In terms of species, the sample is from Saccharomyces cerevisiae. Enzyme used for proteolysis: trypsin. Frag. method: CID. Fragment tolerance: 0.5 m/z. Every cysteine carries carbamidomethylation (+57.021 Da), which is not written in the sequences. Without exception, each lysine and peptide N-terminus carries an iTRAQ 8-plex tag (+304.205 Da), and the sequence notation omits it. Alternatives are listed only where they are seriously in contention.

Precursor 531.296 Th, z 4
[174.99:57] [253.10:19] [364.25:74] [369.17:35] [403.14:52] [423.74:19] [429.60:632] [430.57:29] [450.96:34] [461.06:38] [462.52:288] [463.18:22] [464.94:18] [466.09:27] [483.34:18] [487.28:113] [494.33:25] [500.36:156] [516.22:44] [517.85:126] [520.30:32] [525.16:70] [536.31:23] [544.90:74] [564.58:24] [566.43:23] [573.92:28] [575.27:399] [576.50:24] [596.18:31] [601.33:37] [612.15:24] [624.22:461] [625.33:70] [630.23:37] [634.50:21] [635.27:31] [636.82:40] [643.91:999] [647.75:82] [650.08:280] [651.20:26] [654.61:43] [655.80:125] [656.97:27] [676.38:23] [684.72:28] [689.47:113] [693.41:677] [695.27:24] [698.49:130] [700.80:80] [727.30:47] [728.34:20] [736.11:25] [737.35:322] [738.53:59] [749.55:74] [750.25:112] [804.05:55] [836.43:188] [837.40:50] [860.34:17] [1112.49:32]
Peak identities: -
Candidate: no peptide assigned
Precursor neutral mass: 2121.155 Da